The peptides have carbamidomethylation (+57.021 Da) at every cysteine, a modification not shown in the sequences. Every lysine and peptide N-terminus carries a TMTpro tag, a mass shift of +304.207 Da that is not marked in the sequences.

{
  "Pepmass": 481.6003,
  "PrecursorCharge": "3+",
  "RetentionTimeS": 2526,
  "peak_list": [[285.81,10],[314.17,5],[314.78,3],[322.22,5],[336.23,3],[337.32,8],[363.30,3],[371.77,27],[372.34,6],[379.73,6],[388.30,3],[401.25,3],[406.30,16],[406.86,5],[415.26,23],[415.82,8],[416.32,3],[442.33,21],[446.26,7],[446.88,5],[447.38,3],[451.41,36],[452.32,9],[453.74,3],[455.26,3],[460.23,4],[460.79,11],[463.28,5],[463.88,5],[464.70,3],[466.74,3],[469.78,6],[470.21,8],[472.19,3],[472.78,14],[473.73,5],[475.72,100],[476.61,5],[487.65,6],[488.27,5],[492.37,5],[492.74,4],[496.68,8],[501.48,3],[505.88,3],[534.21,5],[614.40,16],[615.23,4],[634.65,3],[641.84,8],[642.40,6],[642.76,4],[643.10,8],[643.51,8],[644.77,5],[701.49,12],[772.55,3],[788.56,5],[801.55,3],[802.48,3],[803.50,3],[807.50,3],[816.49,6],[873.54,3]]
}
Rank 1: HQGDSYK
Reliability: very high, 99%
PTMs: only the fixed ones
Molecular formula: C51[13C]14H101N13[15N]4O19
Matched intensity: 54%
Cleavages seen: 6 of 6
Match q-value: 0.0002
Order not shown by the fragments: none
Peak identities: 475.72 [parent-H2O 3+] | 451.41 [y1] | 371.77 [b4 2+] | 415.26 [b5 2+] | 442.33 [b1] | 614.40 [y2] | 406.30 [b5-H2O 2+] | 701.49 [y3] | 285.81 [b2 2+] | 452.32 [y1 iso1] | 496.68 [b6 2+] | 816.49 [y4] | 615.23 [y2 iso1] | 873.54 [y5]

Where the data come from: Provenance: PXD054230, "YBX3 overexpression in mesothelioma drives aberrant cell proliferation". Derived from Homo sapiens. Protein digestion was performed with trypsin. Instrument: Orbitrap Fusion Lumos; fragmentation: CID. Expect fragment mass errors of up to 0.5 m/z.